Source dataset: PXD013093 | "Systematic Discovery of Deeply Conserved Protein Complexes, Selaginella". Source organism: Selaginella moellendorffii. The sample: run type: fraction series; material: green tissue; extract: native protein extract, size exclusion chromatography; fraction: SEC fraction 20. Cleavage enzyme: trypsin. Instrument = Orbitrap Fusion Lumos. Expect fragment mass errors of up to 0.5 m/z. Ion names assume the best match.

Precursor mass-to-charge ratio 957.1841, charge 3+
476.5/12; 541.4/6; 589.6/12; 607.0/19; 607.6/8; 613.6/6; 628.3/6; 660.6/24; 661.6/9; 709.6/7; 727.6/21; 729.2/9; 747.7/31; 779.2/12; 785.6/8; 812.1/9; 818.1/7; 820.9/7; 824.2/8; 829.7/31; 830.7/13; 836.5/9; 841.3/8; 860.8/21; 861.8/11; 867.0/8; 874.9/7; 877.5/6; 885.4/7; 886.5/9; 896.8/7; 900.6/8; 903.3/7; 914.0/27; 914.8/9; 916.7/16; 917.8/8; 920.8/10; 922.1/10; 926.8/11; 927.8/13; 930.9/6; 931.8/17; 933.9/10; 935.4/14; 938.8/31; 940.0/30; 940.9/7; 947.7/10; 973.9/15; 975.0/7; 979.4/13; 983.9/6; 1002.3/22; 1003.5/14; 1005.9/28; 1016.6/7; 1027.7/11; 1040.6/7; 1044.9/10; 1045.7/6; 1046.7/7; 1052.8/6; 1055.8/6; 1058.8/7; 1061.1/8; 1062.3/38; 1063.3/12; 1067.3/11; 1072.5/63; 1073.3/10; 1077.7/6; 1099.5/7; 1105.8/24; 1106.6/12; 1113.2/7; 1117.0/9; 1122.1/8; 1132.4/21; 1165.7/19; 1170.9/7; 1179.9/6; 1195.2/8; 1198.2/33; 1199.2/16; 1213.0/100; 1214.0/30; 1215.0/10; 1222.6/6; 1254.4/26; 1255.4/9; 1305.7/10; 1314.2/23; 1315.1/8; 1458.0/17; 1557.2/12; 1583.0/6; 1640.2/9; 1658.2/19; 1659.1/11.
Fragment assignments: 476.5: y(4)+, 541.4: b(6)+, 589.6: y(5)+, 660.6: y(6)+, 661.6: y(6)+ isotope, 709.6: b(8)-H2O+, 727.6: b(8)+, 747.7: y(7)+, 779.2: b(15)++, 820.9: b(16)-H2O++, 829.7: b(16)++, 860.8: y(8)+, 861.8: y(8)+ isotope, 973.9: y(9)+, 975.0: y(9)+ isotope, 979.4: y(19)++, 1005.9: b(20)++, 1027.7: b(10)+, 1044.9: y(10)+, 1045.7: y(10)+ isotope, 1062.3: b(21)++, 1072.5: y(20)++, 1105.8: b(22)++, 1122.1: y(21)++, 1132.4: b(23)-H2O++, 1213.0: y(12)+, 1214.0: y(12)+ isotope, 1254.4: b(25)++, 1314.2: y(13)+, 1458.0: b(14)+, 1557.2: b(15)+, 1658.2: b(16)+ or y(16)-NH3+
Ranking: {"VAAEGISVWNPAFDVTPAALISAIITDK": "99%"}
Mods: none | Chemical formula: C132H209N31O40 | Calculated mass: 2868.5273 Da | Error: +1.1 ppm | Bonds covered: 16 of 27 | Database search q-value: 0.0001 | Measured neutral mass: 2868.530 Da | Stretches of unproven order: V1-I6, P11-D14, P17-A18, T26-K28